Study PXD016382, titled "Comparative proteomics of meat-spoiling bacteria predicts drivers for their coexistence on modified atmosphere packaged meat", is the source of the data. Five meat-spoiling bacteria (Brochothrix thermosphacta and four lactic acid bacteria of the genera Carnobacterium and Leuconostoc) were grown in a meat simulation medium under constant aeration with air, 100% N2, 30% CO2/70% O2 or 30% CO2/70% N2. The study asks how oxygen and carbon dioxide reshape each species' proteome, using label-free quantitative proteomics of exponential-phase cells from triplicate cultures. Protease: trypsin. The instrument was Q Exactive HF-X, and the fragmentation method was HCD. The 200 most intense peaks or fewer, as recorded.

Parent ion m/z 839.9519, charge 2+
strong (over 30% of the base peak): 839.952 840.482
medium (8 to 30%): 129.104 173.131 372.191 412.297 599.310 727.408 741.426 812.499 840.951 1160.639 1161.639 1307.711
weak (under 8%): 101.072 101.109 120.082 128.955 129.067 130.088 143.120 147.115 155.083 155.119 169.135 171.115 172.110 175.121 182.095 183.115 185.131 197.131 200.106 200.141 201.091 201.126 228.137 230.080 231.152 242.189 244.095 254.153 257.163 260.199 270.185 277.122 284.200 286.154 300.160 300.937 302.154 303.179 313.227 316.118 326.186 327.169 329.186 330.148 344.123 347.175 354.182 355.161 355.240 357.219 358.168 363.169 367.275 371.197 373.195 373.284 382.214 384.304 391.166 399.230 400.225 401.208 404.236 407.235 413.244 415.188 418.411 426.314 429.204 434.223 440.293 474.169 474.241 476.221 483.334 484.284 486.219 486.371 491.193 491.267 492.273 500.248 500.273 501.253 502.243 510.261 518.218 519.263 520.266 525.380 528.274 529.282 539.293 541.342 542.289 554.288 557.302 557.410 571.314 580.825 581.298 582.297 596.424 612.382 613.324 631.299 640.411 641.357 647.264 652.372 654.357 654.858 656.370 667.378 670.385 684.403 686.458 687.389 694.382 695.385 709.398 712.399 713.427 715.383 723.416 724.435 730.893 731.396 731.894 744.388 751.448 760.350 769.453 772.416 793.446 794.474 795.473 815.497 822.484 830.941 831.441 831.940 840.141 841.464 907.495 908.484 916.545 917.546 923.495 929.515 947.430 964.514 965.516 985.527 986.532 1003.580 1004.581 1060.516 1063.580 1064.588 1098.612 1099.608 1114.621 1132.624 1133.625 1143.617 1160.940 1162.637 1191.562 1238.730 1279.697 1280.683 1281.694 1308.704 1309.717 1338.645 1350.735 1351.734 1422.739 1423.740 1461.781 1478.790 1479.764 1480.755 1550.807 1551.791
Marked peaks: Q immonium = 101.072, a(1) = 101.109, F immonium = 120.082, y(1) = 175.121, b(2)-NH3 = 183.115, b(2) = 200.141, internal AGD = 244.095, internal PVG = 254.153, b(3) = 257.163, y(2)-NH3 = 286.154, y(2) = 303.179, b(4)-H2O = 354.182, b(4)-NH3 = 355.161, b(4) = 372.191, b(4) iso1 = 373.195, internal AGDF = 391.166, y(3) = 434.223, y(8)-NH3++ = 474.241, a(5) = 491.267, a(5) iso1 = 492.273, b(5)-H2O = 501.253, b(5)-NH3 = 502.243, b(5) = 519.263, internal IFMQ = 520.266, y(10)++ = 580.825, y(4) = 581.298, y(4) iso1 = 582.297, y(11)++ = 654.357, y(11)++ iso1 = 654.858, a(7) = 687.389, y(5) = 694.382, y(5) iso1 = 695.385, b(7) = 715.383, b(14)-NH3++ = 744.388, b(8) = 772.416, y(6) = 793.446, parent-H2O++ = 830.941, parent-NH3++ = 831.441, parent-NH3++ iso1 = 831.940, parent++ = 839.952, y(7) = 907.495, y(8) = 964.514, y(8) iso1 = 965.516, b(10) = 985.527, b(10) iso1 = 986.532, y(9) = 1063.580, y(9) iso1 = 1064.588, b(11) = 1098.612, b(11) iso1 = 1099.608, y(10)-NH3 = 1143.617, y(10) = 1160.639, y(10) iso1 = 1161.639, y(10) iso2 = 1162.637, y(11) = 1307.711, y(11) iso1 = 1308.704, y(11) iso2 = 1309.717, y(12) = 1422.739, y(12) iso1 = 1423.740, y(13) = 1479.764, y(14) = 1550.807
Putative IDs:
1. KAGDFPVGNVIFMQR (prob. 99%)
Mods: none
Molecular formula: C76H119N21O20S
Calculated monoisotopic mass: 1677.8661 Da
Intensity explained: 34%
Backbone bonds with an ion: 14 of 14
From protein: VOC family protein (KII88_01870, A0AB35FXA3)
Protein positions: 34-48
Organism: Leuconostoc gelidum
Measured neutral mass: 1677.889 Da
Order not fixed by the main ion series: none
Likely co-fragmented peptide: TVQAFESTEEAIIIK, 2+, precursor 839.96. Ions: y(1) = 147.115, b(2) = 201.126, y(2) = 260.199, b(3) = 329.186, y(3) = 373.284, b(4) = 400.225, y(4) = 486.371, y(5) = 557.410, y(6) = 686.458, y(7) = 815.497, y(8) = 916.545, y(9) = 1003.580, y(10) = 1132.624, y(11) = 1279.697, y(12) = 1350.735, y(13) = 1478.790